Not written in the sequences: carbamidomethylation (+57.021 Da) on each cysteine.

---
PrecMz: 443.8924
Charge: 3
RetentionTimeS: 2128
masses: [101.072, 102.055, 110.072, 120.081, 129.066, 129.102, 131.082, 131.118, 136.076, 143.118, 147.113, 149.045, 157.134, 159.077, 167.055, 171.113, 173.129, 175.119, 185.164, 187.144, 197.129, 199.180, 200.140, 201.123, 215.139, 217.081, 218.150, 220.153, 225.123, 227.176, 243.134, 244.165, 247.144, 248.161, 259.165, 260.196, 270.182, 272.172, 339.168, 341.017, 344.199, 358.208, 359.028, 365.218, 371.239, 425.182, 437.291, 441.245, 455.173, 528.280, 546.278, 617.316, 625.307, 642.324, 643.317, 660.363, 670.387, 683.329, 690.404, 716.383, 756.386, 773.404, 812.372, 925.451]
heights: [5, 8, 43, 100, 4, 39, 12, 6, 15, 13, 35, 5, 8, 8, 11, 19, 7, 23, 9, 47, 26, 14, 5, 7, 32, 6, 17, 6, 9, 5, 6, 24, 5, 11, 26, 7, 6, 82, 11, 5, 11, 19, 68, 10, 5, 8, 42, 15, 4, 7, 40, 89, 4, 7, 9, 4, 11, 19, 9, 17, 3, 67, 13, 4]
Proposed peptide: FVSAIEGMHPNK [99%]
Modified residues: none
Calculated monoisotopic mass: 1328.6547 Da
Explained intensity: 25%
Bond coverage: 7 of 11
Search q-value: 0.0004
Residues whose order the peaks leave open: F1-V2, S3-A4, G7-H9
Annotated peaks: 102.055 [immonium E] | 110.072 [immonium H] | 120.081 [immonium F] | 129.102 [y1-H2O] | 131.082 [y2++] | 147.113 [y1] | 247.144 [b2] | 358.208 [y3] | 455.173 [EGMH internal] | 683.329 [y6] | 812.372 [y7] | 925.451 [y8]

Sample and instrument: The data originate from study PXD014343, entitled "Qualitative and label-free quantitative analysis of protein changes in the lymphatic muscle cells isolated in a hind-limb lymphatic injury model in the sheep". The sample originates from Ovis aries. Sample conditions: material: primary lymphatic muscle cells (cultured); medium: DMEM high glucose with 10% fetal bovine serum; pooling: cells pooled from three sheep by leg of origin. Cleaved with trypsin. Data were collected on Q Exactive.